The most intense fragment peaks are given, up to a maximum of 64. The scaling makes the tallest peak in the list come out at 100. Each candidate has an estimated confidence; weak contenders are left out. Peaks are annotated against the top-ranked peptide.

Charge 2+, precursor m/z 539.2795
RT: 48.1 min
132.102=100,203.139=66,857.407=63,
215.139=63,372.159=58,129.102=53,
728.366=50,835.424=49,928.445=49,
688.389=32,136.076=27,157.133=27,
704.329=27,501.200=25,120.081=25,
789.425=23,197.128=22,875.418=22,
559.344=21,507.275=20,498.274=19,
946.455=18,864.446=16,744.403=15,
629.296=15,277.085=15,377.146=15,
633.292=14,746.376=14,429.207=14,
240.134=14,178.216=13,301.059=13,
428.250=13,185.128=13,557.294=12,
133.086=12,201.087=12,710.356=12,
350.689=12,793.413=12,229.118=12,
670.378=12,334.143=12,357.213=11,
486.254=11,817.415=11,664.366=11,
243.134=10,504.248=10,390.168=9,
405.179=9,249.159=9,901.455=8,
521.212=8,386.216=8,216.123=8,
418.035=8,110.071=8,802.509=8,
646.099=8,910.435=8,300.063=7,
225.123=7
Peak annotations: 132.10 = y1; 203.14 = y2; 559.34 = y5; 688.39 = y6; 835.42 = y7; 243.13 = b2; 390.17 = b3; 746.38 = b6; 875.42 = b7; 946.46 = b8; 185.13 = y2-H2O; 670.38 = y6-H2O; 817.42 = y7-H2O; 225.12 = b2-H2O; 372.16 = b3-H2O; 501.20 = b4-H2O; 629.30 = b5-H2O; 728.37 = b6-H2O; 857.41 = b7-H2O; 429.21 = b7-H2O²⁺; 928.45 = b8-H2O; 215.14 = a2; 201.09 = internal-EA; 229.12 = internal-VE; 277.09 = internal-M[+15.9949]E; 357.21 = internal-EKV; 405.18 = internal-M[+15.9949]EK; 428.25 = internal-KVEA; 486.25 = internal-EKVE; 504.25 = internal-M[+15.9949]EKV
Best match: ELM[+15.9949]EKVEAI 99%
Formula: C46H80N10O17S | Calculated monoisotopic mass: 1076.5424 Da | Intensity explained: 61% | Cleavages seen: 6 of 8 | From protein: GTPase IMAP family member 6 (GIMAP6, Q6P9H5) | Protein positions: 214-222 | Order taken from the database: E1-L2, K5-V6

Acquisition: The material is from Homo sapiens. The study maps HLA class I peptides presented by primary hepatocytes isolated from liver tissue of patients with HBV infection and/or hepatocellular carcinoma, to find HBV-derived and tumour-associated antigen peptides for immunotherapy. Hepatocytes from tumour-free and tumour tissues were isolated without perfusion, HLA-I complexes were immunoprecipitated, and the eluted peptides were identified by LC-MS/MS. Sample conditions: extract: HLA-I bound peptides (immunoprecipitation). Data were acquired on peptides that had not been treated with a protease. Recorded with HCD fragmentation (instrument: Orbitrap Fusion Lumos).